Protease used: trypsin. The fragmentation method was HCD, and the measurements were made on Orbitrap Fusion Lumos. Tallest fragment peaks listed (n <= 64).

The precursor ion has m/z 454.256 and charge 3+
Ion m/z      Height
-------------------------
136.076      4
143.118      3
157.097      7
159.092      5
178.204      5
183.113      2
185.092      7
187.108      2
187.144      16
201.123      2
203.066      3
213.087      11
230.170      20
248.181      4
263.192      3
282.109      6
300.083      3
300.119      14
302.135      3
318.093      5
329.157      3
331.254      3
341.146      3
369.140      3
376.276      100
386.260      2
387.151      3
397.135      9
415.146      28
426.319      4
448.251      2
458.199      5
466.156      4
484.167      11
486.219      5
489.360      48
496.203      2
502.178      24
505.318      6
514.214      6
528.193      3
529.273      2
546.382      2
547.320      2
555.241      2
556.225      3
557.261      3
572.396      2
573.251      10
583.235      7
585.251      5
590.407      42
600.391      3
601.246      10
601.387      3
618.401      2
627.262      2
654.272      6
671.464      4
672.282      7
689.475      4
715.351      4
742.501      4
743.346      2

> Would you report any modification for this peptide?
Yes, the peptide carries a TMT 6/10/11-plex tag on K11.

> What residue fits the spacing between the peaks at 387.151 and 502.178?
The difference is 115.027, which corresponds to aspartate (D), residue mass 115.027.

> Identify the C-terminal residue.
K = lysine.

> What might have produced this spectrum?
  SPDSDVAVTLK(tmt)	99%

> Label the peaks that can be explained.
376.276,y1
489.360,y2
590.407,y3
689.475,y4
185.092,b2
300.119,b3
387.151,b4
502.178,b5
601.246,b6
672.282,b7
572.396,y3-H2O
671.464,y4-H2O
742.501,y5-H2O
282.109,b3-H2O
369.140,b4-H2O
484.167,b5-H2O
583.235,b6-H2O
654.272,b7-H2O
157.097,a2
573.251,a6
448.251,precursor-H2O+++
183.113,internal VT-H2O
201.123,internal VT
203.066,internal DS
213.087,internal PD
300.083,internal DSD-H2O
302.135,internal SDV
318.093,internal DSD
415.146,internal PDSD
514.214,internal PDSDV
585.251,internal PDSDVA
230.170,whole tag

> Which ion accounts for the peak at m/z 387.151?
m/z 387.151 is identified as b4, representing the first 4 residues (SPDS), charge 1+.

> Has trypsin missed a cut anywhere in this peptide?
No, none.

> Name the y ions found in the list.
y1, y2, y3 and y4.

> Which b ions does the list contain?
b2, b3, b4, b5, b6 and b7.